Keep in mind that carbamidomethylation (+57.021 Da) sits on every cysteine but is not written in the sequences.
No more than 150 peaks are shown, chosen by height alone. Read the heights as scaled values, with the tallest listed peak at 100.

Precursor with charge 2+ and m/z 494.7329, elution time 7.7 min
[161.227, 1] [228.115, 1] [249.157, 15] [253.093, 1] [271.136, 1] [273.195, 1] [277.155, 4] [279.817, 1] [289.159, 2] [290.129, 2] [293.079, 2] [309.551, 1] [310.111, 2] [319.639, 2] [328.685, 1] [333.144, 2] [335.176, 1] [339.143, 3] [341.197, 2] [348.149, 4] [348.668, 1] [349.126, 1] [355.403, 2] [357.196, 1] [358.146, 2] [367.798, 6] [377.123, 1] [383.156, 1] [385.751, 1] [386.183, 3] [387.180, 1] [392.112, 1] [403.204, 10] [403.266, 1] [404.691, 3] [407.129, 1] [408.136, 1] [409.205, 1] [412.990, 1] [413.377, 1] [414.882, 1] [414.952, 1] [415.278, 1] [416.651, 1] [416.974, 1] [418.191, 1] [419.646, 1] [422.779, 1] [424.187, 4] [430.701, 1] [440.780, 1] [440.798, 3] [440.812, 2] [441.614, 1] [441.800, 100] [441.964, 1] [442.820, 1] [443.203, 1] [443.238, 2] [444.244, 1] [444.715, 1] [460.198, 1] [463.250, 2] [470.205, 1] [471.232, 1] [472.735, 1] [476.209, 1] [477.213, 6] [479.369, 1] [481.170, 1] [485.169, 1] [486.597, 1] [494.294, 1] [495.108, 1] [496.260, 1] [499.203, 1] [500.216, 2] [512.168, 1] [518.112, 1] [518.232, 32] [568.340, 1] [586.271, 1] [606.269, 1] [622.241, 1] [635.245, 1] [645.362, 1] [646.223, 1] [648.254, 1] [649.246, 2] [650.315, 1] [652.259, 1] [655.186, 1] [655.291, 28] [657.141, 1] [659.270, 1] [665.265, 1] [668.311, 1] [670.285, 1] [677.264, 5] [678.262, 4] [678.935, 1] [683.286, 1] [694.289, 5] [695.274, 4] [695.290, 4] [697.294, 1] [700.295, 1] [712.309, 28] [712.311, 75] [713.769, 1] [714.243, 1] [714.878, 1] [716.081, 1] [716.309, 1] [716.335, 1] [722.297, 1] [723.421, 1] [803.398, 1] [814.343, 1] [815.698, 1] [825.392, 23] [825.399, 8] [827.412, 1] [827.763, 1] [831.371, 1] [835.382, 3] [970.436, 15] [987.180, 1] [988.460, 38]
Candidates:
- YIGHDNNR 0.99
PTMs: none
Precursor mass error: -1.0 ppm
Share of listed intensity explained: 44%
Taxon: Caulobacter vibrioides
What each peak is: {"289.159": "y2+", "403.204": "y3+", "518.232": "y4+", "655.291": "y5+", "712.311": "y6+", "825.399": "y7+", "277.155": "b2+", "471.232": "b4+", "586.271": "b5+", "700.295": "b6+", "814.343": "b7+", "386.183": "y3-NH3+", "500.216": "y4-H2O+", "319.639": "y5-NH3++", "695.274": "y6-NH3+", "348.149": "y6-NH3++", "404.691": "y7-NH3++", "683.286": "b6-NH3+", "249.157": "a2+", "443.238": "a4+", "988.460": "precursor+", "253.093": "HD internal", "444.244": "a4+ M+1"}

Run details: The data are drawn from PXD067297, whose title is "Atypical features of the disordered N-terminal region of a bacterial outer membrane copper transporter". This sample is of Caulobacter vibrioides NA1000 origin. Recorded for this sample: strain: NA1000; medium: PYE. The proteins underwent trypsin digestion. The instrument used was timsTOF Pro.